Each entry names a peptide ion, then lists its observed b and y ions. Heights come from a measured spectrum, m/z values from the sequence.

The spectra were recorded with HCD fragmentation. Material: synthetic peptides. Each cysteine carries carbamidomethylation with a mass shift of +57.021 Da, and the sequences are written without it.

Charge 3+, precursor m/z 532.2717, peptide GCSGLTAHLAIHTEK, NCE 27
147.113 1 y1
218.059 17 b2
276.155 1 y2
305.091 2 b3
314.177 1 y5^2+
362.113 1 b4
377.203 2 y3
406.237 1 y7^2+
474.767 3 y8^2+
475.197 1 b5
510.285 2 y9^2+
514.262 3 y4
560.809 9 y10^2+
617.351 4 y11^2+
627.346 1 y5
645.862 22 y12^2+
689.378 100 y13^2+
698.383 4 y6
724.851 1 b14^2+
811.467 3 y7
948.526 3 y8
1019.563 1 y9
1120.611 1 y10

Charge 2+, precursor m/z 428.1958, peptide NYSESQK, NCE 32
147.113 20 y1
275.171 10 y2
278.114 10 b2
362.203 37 y3
371.174 1 y6^2+
491.246 32 y4
578.278 100 y5
741.341 12 y6

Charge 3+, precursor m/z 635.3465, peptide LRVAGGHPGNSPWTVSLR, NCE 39
175.119 43 y1
270.192 8 b2
288.203 6 y2
346.204 20 b7^2+
375.235 13 y3
394.730 3 b8^2+
423.241 9 b9^2+
429.745 6 y7^2+
474.303 12 y4
480.262 9 b10^2+
497.319 3 b5
523.778 5 b11^2+
554.341 58 b6
575.351 30 y5
607.320 5 y11^2+
691.400 100 b7
761.430 27 y6
858.483 74 y7
945.515 23 y8
959.517 5 b10
1059.558 19 y9
1116.580 32 y10
1213.632 19 y11

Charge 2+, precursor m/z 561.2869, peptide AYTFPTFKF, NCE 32
166.086 24 y1
235.108 39 b2
294.181 24 y2
320.179 12 y5^2+
336.155 22 b3
393.713 3 y6^2+
441.250 14 y3
542.297 8 y4
639.350 100 y5
786.419 26 y6
887.466 41 y7

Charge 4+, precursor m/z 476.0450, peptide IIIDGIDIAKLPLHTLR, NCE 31
175.119 7 y1
227.175 43 b2
368.727 9 y6^2+
389.251 9 y3
425.269 7 y7^2+
426.263 8 y11^3+
482.965 10 y13^3+
489.316 11 y8^2+
521.307 17 y14^3+
524.835 20 y9^2+
526.310 11 y4
559.002 18 y15^3+
581.377 14 y10^2+
638.890 56 y11^2+
639.394 38 y5
723.943 55 y13^2+
736.446 61 y6
781.457 100 y14^2+
849.531 19 y7
977.625 8 y8

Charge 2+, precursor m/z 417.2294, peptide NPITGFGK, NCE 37
147.113 31 y1
204.134 100 y2
212.103 5 b2
325.187 8 b3
351.203 51 y3
360.208 6 y7^2+
408.224 99 y4
426.235 1 b4
509.272 80 y5
622.356 25 y6
719.409 3 y7

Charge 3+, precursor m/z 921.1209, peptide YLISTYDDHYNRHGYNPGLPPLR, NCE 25
175.119 16 y1
277.155 100 b2
390.239 31 b3
482.309 18 y4
749.467 33 y7
839.884 20 b13^2+
895.964 63 y15^2+
949.926 24 b15^2+
953.477 38 y16^2+
1006.948 30 b16^2+
1010.990 49 y17^2+
1083.595 28 y10
1092.522 43 y18^2+
1140.527 32 b19^2+
1143.046 32 y19^2+
1186.562 100 y20^2+
1243.104 73 y21^2+

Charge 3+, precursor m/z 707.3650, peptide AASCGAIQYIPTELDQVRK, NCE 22
143.081 23 b2
147.113 10 y1
230.114 19 b3
265.674 4 y4^2+
379.730 3 y6^2+
390.144 9 b4
447.166 6 b5
518.203 12 b6
543.301 38 y9^2+
599.843 12 y10^2+
681.375 23 y11^2+
745.404 71 y12^2+
759.345 7 b8
801.946 54 y13^2+
837.465 26 y14^2+
865.975 100 y15^2+
922.409 9 b9
945.991 33 y16^2+
989.507 48 y17^2+
1035.493 7 b10
1085.595 26 y9